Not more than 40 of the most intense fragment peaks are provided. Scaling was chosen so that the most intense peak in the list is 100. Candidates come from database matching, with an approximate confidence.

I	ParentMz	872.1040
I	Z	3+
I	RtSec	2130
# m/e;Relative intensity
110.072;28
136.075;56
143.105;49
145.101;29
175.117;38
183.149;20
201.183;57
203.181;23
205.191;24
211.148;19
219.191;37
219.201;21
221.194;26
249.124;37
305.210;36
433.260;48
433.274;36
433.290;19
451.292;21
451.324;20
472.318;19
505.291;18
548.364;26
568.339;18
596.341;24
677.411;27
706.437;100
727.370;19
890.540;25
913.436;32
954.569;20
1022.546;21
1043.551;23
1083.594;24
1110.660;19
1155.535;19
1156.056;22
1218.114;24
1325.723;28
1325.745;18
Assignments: y1 at 175.117, y5 at 954.569, y6 at 1083.594, y8 at 1325.745, b1 at 433.274, b2 at 596.341, b3 at 727.370, b5 at 913.436, y4-H2O^2 at 433.260, a2 at 568.339, immonium Y at 136.075, tag ion at 305.210
Candidate: [iTRAQ8plex]-QYMEGFNDELEAFK[iTRAQ8plex]ER, probability 0.99
PTMs: an iTRAQ 8-plex tag on the N-terminus and an iTRAQ 8-plex tag on K14; Error: -3.6 ppm; Backbone bonds with an ion: 8 of 15; Residues the ladder does not order: E4-G5, F6-D8, E9-L10, A12-E15

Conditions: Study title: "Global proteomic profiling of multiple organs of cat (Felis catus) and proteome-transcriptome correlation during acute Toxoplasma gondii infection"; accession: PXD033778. Species: Felis catus. Sample details: time: 7 days post-infection. The protease used was trypsin. Mass spectrometer used: TripleTOF 5600.